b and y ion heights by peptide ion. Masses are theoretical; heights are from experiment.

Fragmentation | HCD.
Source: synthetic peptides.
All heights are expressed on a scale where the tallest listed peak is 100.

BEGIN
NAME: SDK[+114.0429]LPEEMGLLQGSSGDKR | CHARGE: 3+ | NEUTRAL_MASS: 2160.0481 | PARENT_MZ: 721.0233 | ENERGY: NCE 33
#peak_mz	rel. int. (%)	annotation
175.1190	20	y1
303.2139	31	y2
353.6776	4	y7^2
417.7068	4	y8^2
445.2041	25	b3
474.2489	5	y9^2
475.2623	5	y4
558.2882	29	b4
562.2944	5	y5
624.8219	5	y12^2
649.3264	11	y6
689.3432	8	y13^2
706.3478	48	y7
753.8645	7	y14^2
802.3909	100	y15^2
834.4064	41	y8
858.9329	20	y16^2
947.4905	29	y9
1101.4882	10	b9
1117.5961	14	y11
1214.5721	7	b10
1248.6365	10	y12
END

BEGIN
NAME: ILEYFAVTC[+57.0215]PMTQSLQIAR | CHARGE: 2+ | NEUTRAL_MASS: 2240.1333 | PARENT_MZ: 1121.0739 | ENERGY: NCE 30
#peak_mz	rel. int. (%)	annotation
175.1190	10	y1
227.1754	26	b2
246.1561	9	y2
356.2180	23	b3
359.2401	4	y3
487.2987	10	y4
519.2813	4	b4
666.3497	3	b5
687.4148	11	y6
737.3868	12	b6
836.4553	3	b7
916.5211	4	y8
1144.6143	100	y10
1304.6449	54	y11
1405.6926	89	y12
1504.7610	33	y13
1575.7982	22	y14
1722.8666	9	y15
END

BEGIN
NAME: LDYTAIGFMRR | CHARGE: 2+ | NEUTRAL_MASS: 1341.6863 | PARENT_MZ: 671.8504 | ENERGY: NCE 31
#peak_mz	rel. int. (%)	annotation
175.1190	11	y1
229.1183	4	b2
333.6789	1	y5^2
390.2209	2	y6^2
392.1816	2	b3
425.7394	3	y7^2
476.2633	4	y8^2
493.2293	2	b4
557.7949	100	y9^2
564.2664	4	b5
609.3290	1	y4
615.3084	4	y10^2
666.3504	7	y5
779.4345	3	y6
850.4716	3	y7
951.5193	2	y8
1168.5819	3	b10
END

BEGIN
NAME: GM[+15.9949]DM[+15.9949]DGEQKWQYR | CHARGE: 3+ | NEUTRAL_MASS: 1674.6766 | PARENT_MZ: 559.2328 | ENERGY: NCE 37
#peak_mz	rel. int. (%)	annotation
175.1190	24	y1
205.0641	11	b2
320.0911	7	b3
338.1823	23	y2
390.7112	5	y5^2
454.7405	3	y6^2
466.2408	46	y3
547.7725	20	y8^2
605.2860	13	y9^2
652.3202	100	y4
678.8037	5	y10^2
736.3171	6	y11^2
780.4152	30	y5
908.4737	15	y6
1037.5164	4	y7
1094.5377	9	y8
1209.5647	6	y9
END

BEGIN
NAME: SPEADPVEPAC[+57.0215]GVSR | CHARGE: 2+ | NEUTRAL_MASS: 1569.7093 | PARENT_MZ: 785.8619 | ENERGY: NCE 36
#peak_mz	rel. int. (%)	annotation
175.1190	7	y1
185.0921	25	b2
262.1510	3	y2
314.1347	23	b3
385.1718	6	b4
418.2408	4	y4
500.1987	14	b5
578.2715	2	y5
746.3614	59	y7
875.4040	17	y8
974.4724	9	y9
1071.5251	100	y10
1186.5521	9	y11
1257.5892	6	y12
1386.6318	3	y13
END

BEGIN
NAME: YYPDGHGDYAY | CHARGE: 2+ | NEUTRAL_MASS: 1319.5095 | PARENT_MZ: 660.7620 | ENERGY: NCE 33
#peak_mz	rel. int. (%)	annotation
182.0812	73	y1
253.1183	20	y2
327.1339	18	b2
453.1748	2	b8^2
497.6987	18	y9^2
570.2251	3	b10^2
596.2351	2	b5
725.2889	14	y6
733.2940	3	b6
782.3104	19	y7
897.3373	10	y8
905.3424	7	b8
994.3901	100	y9
1068.4058	4	b9
1139.4429	4	b10
1157.4534	4	y10
END

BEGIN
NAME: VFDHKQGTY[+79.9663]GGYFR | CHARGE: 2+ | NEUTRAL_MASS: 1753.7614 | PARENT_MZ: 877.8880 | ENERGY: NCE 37
#peak_mz	rel. int. (%)	annotation
175.1190	31	y1
247.1441	4	b2
322.1874	11	y2
362.1711	3	b3
499.2299	23	b4
542.2722	7	y4
599.2936	16	y5
627.3250	25	b5
628.7766	8	y10^2
697.3061	23	y11^2
755.3835	7	b6
842.3233	10	y6
943.3710	14	y7
1000.3924	100	y8
1256.5460	26	y10
1393.6049	4	y11
END